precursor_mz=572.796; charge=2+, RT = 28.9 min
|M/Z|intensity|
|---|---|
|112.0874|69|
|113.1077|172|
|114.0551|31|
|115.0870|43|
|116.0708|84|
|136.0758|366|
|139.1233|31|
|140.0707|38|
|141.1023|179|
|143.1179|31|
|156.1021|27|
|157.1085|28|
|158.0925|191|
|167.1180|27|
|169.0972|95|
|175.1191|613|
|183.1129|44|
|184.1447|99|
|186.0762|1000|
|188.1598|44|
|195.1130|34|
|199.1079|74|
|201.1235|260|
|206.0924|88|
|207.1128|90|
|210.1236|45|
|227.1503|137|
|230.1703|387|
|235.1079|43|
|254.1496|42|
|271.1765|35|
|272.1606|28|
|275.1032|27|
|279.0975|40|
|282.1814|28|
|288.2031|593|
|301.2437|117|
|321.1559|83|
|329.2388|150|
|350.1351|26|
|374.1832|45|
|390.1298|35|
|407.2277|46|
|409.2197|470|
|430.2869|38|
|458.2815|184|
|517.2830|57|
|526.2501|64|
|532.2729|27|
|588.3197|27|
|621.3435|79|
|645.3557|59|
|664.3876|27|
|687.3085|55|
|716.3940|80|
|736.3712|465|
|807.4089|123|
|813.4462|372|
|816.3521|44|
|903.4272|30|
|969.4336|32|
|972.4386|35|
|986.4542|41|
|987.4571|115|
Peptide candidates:
* [+229.1629]-VEYDAYR | secure, 99%
Modified residues: a TMT 6/10/11-plex tag on the N-terminus
Calculated mass: 1143.5763 Da
Matched intensity: 43%
Bonds covered: 6 of 6
Observed mass: 1143.577 Da
Peaks accounted for:
mz,ion
112.0874,immonium R-NH3
136.0758,immonium Y
157.1085,y1-H2O
158.0925,y1-NH3
175.1191,y1
230.1703,whole tag
301.2437,a1
321.1559,y2-NH3
329.2388,b1
350.1351,YDA internal
409.2197,y3
430.2869,a2
458.2815,b2
621.3435,b3
687.3085,y5
736.3712,b4
807.4089,b5
816.3521,y6

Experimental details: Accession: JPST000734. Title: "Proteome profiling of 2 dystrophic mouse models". Sample: Mus musculus. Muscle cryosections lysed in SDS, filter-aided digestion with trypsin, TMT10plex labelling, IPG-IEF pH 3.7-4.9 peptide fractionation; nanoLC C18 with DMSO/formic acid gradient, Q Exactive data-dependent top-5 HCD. Proteolysis was carried out with trypsin. Which instrument and fragmentation? Q Exactive and HCD.